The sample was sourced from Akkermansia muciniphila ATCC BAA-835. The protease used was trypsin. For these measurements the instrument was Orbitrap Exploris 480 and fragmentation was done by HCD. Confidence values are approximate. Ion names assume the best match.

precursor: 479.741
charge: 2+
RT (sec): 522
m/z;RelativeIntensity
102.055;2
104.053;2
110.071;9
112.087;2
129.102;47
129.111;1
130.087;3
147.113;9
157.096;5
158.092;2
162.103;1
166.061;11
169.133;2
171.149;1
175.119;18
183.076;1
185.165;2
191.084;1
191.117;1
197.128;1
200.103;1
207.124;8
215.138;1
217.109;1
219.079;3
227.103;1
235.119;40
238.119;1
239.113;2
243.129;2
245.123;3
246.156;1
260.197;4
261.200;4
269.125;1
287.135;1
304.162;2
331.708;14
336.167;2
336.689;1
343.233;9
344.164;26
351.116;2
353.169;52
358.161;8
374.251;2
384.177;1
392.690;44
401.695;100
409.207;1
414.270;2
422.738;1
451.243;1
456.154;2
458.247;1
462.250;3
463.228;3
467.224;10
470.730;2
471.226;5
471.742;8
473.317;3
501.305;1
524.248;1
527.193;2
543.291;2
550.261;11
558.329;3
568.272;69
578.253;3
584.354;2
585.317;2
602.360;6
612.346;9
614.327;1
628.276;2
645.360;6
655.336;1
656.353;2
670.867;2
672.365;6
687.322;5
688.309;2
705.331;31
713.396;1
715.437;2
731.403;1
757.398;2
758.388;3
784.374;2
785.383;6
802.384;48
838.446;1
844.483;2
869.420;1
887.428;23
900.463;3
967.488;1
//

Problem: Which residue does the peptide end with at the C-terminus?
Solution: That is arginine (R).

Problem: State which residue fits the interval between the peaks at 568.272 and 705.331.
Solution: It works out to 137.059, which fits histidine (H) (residue mass 137.059).

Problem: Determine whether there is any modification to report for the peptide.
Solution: None.

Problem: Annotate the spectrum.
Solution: y1 +R (175.119) | y2 +E (304.162) | y3 +Y (467.224) | y4 +T (568.272) | y5 +H (705.331) | y5^2 (353.169) | y6 +P (802.384) | y6^2 (401.695) | b2 +GV (157.096) | y1-17 (158.092) | y2-17 (287.135) | y4-18 (550.261) | y5-18 (687.322) | y5-17 (688.309) | y5-18^2 (344.164) | a2 (129.102) | precursor-18^2 (470.730) | precursor-17^2 (471.226) | VP-28 internal (169.133) | VP internal (197.128) | PH-28 internal (207.124) | PH internal (235.119) | HT internal (239.113) | PHT internal (336.167) | PHTYE internal (628.276) | imm(E) (102.055) | imm(H) (110.071) | imm(R-17) (112.087)

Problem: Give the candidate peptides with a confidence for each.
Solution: GVPHTYER [99%]
Probably mixed in: VIRENPEEVKAR [z=3] - y2 (246.156) | y3 (374.251) | y4 (473.317) | y5 (602.360) | b5 (612.346) | y6 (731.403) | b7 (838.446) | b8 (967.488)